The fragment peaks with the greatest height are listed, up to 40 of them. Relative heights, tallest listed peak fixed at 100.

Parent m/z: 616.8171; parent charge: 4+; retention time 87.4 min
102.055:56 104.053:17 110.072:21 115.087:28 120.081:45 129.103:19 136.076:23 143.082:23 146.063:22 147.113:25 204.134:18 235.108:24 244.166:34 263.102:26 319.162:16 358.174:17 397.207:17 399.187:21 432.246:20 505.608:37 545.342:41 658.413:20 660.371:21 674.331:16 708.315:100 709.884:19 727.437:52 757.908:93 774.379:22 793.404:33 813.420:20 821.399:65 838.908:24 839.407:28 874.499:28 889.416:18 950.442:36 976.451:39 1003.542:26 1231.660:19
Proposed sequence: FRMESGIEPSVDLETLDERIK
Chance of being right: 90%
Lower-ranked matches: n/a
Modified residues: none | Molecular formula: C106H174N28O37S | Precursor mass error: +3.1 ppm | Intensity explained: 58% | Bond coverage: 9 of 20 | Source protein: Glucose-induced degradation protein 8 homolog (Gid8, Q9D7M1) | Residues: 49-69 | Protein's organism: Mus musculus | Stretches of unproven order: F1-G6, P9-V11, D12-L13, T15-L16, E18-I20
Peaks accounted for:
102.055 imm. E
104.053 imm. M
120.081 imm. F
129.103 y1-H2O
147.113 y1
397.207 internal GIEP
399.187 internal PSVD
505.608 y13+++
545.342 y4
660.371 y5
708.315 b6
757.908 y13++
793.404 a7
813.420 y14-H2O++
821.399 b7
874.499 y7
950.442 b8
1003.542 y8
1231.660 y10

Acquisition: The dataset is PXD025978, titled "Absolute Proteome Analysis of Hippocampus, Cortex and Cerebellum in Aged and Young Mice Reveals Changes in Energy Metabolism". This one is from Mus musculus. Sample details: strain: C57BL/10J; extract: SDS lysate, MED FASP LysC and trypsin digest. Digestion enzyme: trypsin. Mass spectrometer: Q Exactive HF. Fragmentation method: HCD.